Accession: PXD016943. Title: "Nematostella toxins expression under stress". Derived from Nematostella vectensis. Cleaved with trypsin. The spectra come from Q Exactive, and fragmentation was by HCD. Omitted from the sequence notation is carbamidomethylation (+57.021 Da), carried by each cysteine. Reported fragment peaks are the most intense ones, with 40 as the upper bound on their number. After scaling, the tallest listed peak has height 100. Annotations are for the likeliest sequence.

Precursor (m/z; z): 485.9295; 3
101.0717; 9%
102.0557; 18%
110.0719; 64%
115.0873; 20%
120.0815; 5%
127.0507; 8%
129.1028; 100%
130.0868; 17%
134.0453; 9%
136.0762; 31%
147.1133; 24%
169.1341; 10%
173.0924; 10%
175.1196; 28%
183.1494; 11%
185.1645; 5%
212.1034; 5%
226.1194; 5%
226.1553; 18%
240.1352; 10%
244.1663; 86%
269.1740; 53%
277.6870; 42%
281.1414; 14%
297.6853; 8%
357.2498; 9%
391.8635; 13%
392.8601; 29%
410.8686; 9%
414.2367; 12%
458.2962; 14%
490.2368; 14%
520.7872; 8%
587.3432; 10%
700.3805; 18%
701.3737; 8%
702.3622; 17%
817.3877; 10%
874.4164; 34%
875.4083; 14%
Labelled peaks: 147.1133: y1+; 244.1663: y2+; 357.2498: y3+; 458.2962: y4+; 587.3432: y5+; 702.3622: y6+; 817.3877: y7+; 874.4164: y8+; 129.1028: b2++; 130.0868: y1-NH3+; 226.1553: y2-H2O+; 102.0557: imm(E)
Proposed sequence: KKEPVGDDETLPK (confidence 99%)
Calculated mass: 1454.7617 Da; Protein: serine--tRNA ligase (NEMVEDRAFT_v1g239510, A7RN37); Position in protein: 70-82; Order taken from the database: E3-V5